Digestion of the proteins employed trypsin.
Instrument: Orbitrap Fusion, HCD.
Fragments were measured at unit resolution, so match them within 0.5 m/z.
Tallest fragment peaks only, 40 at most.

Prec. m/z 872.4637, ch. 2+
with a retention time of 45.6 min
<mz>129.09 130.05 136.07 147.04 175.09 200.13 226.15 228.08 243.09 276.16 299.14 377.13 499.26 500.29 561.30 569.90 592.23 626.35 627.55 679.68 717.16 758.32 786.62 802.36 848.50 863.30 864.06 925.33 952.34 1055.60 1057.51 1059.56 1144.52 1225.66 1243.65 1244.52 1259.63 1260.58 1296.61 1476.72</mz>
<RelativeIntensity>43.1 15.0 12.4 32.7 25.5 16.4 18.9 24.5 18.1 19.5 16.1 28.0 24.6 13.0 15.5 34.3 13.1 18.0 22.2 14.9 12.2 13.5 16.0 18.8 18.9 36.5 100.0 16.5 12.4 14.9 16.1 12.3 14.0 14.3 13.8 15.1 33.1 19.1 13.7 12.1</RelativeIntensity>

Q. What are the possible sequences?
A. QAADSERLALQALTEK
Reliability: 99%

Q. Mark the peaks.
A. y1-H2O (129.09), y1 (147.04), b2 (200.13), a3 (243.09), y2 (276.16), y3 (377.13), y5 (561.30), b11 2+ (592.23), b7 (758.32), y7 (802.36), prec-H2O 2+ (863.30), b9-NH3 (925.33), b10 (1055.60)

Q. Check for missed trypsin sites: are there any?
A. Yes; the enzyme missed 1, after R7.

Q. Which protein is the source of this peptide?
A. Cytoskeleton-associated protein 4 (Ckap4, Q8BMK4), residues 320 to 335.

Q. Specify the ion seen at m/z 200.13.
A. That peak, m/z 200.13, is b2: the first 2 residues (QA), charge 1+.

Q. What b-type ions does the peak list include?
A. b2, b7, b10 and b11.